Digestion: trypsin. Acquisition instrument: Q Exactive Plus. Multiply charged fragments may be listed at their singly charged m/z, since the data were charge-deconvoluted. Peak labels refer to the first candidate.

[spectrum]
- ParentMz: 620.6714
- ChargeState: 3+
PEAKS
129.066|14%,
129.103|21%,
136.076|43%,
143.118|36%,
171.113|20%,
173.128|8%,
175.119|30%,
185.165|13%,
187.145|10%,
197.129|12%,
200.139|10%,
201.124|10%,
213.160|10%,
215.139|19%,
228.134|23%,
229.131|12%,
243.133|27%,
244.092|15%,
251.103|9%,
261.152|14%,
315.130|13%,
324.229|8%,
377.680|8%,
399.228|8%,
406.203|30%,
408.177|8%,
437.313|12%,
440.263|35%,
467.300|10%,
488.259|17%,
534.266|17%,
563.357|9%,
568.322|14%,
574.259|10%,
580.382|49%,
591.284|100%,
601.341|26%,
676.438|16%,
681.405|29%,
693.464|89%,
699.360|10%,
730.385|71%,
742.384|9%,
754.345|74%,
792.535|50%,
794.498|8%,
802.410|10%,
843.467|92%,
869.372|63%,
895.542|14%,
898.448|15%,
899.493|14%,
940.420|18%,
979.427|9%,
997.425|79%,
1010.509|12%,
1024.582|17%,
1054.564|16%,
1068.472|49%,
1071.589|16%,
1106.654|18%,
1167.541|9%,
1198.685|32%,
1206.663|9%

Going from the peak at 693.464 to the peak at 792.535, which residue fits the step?
They sit 99.071 apart, and that matches valine (V) (residue mass 99.068).

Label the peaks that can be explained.
y_1+ (175.119), y_4+ (406.203), y_5+ (534.266), y_6+ (591.284), y_7+ (754.345), y_7++ (377.680), y_8+ (869.372), y_9+ (940.420), y_10+ (997.425), y_11+ (1068.472), y_12+ (1167.541), b_4+ (467.300), b_5+ (580.382), b_6+ (693.464), b_7+ (792.535), b_11+ (1106.654), y_6-NH3+ (574.259), y_10-H2O+ (979.427), b_5-NH3+ (563.357), b_6-NH3+ (676.438), int(AG) (129.066), int(VA-CO) (143.118), int(VA) (171.113), int(IV-CO) (185.165), int(IV) (213.160), int(VAG) (228.134), int(GAD) (244.092), int(AGAD) (315.130), int(PLI) (324.229), int(PLII) (437.313), Y immonium (136.076)

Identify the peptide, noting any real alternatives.
KQPLIIVAGADYGQGSSR (confident)

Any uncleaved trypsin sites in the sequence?
1, located after K1.

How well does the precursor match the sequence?
From the calculated m/z, 620.6706, an error of +1.2 ppm follows.

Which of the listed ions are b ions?
b4, b5, b6, b7 and b11.